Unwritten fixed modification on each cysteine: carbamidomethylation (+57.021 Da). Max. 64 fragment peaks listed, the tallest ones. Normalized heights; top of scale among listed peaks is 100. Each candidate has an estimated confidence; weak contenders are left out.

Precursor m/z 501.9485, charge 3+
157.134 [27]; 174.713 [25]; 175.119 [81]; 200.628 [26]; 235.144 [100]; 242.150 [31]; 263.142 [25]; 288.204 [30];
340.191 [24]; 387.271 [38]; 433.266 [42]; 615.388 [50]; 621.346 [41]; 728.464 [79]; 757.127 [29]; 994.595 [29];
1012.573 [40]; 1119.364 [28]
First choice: VYFGATHLIDVLR
Conf.: very high
Other contenders: none
Precursor mass error: -0.6 ppm; Share of listed intensity explained: 65%; Bond coverage: 7 of 12; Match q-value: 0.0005; Protein: DNA helicase RecQ (recQ, Q1LI26); Taxon: Cupriavidus metallidurans; Neutral mass: 1502.824 Da; Order not shown by the fragments: V1-Y2, F3-T6, I9-D10
Peak identities: [(235.144, "a(2)"), (175.119, "y(1)"), (728.464, "y(6)"), (615.388, "y(5)"), (433.266, "y(7)²⁺"), (621.346, "y(11)²⁺"), (387.271, "y(3)"), (288.204, "y(2)"), (263.142, "b(2)")]

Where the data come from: In terms of species, the sample is from Cupriavidus metallidurans CH34. Sample details: medium: Tris-buffered mineral salt medium with sodium gluconate. Proteolytic enzyme: trypsin. Fragment spectra were generated by HCD and measured on Orbitrap Exploris 480.